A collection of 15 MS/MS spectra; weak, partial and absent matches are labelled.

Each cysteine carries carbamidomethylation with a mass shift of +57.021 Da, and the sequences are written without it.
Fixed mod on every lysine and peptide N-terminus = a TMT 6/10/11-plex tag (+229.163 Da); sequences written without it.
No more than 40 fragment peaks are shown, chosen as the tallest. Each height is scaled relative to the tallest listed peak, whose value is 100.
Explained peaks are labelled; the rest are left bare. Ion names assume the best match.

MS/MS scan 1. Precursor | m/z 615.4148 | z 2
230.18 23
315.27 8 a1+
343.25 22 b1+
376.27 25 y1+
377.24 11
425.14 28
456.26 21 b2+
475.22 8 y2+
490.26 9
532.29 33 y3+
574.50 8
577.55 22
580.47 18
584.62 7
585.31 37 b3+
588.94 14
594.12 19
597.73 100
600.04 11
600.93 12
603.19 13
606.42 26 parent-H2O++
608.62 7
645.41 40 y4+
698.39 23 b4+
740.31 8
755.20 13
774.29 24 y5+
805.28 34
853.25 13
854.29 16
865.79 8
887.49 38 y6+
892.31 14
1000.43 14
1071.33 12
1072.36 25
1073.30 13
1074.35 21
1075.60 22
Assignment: LLELGVK (probable)
Chemical formula: C52[13C]8H106N10[15N]2O14 | Precursor error: -0.8 ppm | Explained intensity: 37% | Measured neutral mass: 1228.815 Da

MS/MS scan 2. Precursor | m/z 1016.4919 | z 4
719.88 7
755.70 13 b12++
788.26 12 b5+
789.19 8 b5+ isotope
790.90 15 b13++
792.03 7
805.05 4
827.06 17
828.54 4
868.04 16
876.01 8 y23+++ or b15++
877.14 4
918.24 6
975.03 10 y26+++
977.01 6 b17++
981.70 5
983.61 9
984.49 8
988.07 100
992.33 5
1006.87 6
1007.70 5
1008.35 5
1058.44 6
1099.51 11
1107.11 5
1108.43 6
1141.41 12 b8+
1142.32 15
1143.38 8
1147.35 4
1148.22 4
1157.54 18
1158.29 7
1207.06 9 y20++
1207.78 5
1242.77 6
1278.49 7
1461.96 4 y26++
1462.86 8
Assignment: AQEETPQQPEAAAAVTTPVT[+79.9663]PAGHSHPETNSNEK (uncertain) / AQEETPQQPEAAAAVTTPVTPAGHS[+79.9663]HPETNSNEK (outside chance) / AQEETPQQPEAAAAVTTPVTPAGHSHPETNS[+79.9663]NEK (outside chance) / AQEETPQQPEAAAAVTT[+79.9663]PVTPAGHSHPETNSNEK (outside chance)
Localization is not certain.
Measured neutral mass: 4061.938 Da

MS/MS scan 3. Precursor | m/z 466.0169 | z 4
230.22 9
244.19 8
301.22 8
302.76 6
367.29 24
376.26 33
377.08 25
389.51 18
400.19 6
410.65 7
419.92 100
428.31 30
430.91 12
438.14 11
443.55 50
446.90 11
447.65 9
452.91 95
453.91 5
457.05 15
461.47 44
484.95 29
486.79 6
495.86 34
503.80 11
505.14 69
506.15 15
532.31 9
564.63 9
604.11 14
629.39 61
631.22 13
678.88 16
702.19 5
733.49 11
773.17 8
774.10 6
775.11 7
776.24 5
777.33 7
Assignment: no confident match
Measured neutral mass: 1860.038 Da

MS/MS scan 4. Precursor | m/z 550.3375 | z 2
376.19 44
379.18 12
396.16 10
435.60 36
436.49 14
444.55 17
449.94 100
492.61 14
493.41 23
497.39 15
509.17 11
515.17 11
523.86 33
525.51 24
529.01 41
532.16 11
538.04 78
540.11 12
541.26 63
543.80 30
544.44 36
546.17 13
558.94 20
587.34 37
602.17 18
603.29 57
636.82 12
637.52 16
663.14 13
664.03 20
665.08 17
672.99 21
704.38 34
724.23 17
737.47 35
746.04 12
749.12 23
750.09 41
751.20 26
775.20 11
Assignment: none found
Measured neutral mass: 1098.660 Da

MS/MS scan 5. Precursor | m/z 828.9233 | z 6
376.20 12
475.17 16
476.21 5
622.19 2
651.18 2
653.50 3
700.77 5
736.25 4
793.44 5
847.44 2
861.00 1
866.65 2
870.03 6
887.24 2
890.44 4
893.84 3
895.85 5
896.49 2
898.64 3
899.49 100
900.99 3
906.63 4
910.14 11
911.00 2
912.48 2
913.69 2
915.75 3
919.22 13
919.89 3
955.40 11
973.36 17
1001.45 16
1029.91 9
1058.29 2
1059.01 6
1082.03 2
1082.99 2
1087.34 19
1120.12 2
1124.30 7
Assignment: unknown
Measured neutral mass: 4967.496 Da

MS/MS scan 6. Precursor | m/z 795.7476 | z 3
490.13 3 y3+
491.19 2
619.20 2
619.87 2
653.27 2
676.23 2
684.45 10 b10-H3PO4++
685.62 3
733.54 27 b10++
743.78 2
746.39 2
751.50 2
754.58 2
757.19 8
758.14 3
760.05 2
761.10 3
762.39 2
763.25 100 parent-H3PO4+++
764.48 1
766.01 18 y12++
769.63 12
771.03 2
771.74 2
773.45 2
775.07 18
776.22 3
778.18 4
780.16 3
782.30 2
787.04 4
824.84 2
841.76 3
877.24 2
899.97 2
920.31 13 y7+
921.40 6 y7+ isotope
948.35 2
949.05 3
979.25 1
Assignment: TMIIS[+79.9663]PERLDPFADGGK (favoured)
Measured neutral mass: 2384.221 Da

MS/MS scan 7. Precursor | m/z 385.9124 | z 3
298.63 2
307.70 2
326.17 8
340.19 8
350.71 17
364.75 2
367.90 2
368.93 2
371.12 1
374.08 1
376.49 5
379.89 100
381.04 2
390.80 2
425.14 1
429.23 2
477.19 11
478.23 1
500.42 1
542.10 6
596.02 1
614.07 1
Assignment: unidentified
Measured neutral mass: 1154.715 Da

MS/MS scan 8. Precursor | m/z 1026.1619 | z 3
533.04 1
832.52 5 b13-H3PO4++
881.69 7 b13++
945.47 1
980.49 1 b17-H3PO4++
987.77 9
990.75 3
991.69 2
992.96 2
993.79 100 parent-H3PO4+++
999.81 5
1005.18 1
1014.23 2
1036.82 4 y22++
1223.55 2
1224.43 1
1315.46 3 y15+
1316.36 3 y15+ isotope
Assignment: SFS[+79.9663]MQDLTTIRGDGAPAPSGPPPPGTGR (outside chance) / S[+79.9663]FSMQDLTTIRGDGAPAPSGPPPPGTGR (outside chance)
Localization is not certain.
Measured neutral mass: 3075.464 Da

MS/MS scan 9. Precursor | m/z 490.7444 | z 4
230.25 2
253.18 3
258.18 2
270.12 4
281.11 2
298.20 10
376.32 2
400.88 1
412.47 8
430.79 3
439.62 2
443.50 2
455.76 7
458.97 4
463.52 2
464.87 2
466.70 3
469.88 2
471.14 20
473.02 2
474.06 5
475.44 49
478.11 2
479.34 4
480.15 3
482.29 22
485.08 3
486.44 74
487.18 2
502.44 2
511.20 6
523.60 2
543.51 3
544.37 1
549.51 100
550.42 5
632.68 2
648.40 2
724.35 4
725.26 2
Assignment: no peptide assigned
Measured neutral mass: 1958.948 Da

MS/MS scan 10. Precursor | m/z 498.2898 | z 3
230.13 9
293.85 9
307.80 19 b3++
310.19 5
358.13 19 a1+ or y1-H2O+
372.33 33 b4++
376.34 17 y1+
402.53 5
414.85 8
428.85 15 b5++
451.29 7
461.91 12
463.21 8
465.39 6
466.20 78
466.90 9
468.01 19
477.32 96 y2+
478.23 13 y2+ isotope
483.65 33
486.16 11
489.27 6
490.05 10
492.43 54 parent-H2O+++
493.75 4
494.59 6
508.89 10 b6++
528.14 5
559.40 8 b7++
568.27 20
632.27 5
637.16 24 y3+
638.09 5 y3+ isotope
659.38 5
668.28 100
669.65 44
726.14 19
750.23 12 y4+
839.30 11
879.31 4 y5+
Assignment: RVEELCTK (probable)
Chemical formula: C58[13C]8H115N15[15N]2O19S | Precursor error: -0.6 ppm | Explained intensity: 42% | Species: Mus musculus | Measured neutral mass: 1491.848 Da

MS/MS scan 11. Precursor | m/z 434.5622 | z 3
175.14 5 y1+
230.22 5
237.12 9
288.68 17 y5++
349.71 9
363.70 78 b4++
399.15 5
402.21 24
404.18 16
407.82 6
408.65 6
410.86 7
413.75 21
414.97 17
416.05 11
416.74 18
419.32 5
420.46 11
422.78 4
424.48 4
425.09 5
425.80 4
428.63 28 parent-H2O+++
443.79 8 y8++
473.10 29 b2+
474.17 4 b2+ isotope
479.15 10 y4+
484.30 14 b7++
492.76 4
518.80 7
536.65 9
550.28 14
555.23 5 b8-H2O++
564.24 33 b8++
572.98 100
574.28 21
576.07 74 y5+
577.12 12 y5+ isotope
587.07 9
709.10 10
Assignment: WGPRPGSCR (favoured)
Measured neutral mass: 1300.665 Da

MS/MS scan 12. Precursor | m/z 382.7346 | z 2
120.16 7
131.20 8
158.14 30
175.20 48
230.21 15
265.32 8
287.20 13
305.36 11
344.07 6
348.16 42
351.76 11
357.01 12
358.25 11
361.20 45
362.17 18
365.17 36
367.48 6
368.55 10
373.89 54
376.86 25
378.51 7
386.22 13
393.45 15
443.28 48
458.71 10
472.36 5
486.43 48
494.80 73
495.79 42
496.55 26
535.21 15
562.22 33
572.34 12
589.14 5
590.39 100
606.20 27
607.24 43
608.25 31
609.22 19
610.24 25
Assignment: no confident match
Measured neutral mass: 763.455 Da

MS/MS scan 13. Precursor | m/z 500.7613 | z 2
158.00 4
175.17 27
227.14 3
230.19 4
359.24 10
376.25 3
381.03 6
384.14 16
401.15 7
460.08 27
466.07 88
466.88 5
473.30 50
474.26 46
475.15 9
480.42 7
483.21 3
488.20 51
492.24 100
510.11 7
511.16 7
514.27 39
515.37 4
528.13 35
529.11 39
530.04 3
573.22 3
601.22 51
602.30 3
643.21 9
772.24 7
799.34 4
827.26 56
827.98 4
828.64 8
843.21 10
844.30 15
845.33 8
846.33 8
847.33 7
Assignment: no confident match
Measured neutral mass: 999.508 Da

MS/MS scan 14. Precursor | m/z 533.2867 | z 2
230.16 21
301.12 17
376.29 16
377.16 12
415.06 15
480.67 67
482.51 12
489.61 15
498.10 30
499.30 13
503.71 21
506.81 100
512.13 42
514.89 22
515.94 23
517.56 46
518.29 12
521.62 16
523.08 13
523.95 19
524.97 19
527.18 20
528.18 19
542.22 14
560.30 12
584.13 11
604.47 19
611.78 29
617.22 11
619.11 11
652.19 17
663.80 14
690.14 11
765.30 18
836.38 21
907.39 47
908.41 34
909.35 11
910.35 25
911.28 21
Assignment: unassigned
Measured neutral mass: 1064.559 Da

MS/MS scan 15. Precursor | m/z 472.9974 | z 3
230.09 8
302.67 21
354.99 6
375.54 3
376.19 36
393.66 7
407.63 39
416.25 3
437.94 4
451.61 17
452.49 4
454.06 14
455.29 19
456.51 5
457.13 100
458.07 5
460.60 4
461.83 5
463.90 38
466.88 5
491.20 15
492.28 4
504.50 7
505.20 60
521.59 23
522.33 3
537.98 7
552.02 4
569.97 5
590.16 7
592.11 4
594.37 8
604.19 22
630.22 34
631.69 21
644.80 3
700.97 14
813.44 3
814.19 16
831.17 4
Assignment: no confident match
Measured neutral mass: 1415.970 Da

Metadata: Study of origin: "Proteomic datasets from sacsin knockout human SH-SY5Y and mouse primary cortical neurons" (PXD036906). In terms of species, the sample is from Mus musculus. Proteins were digested with trypsin. The data were collected using CID fragmentation. Fragment m/z values are accurate only to about 0.5.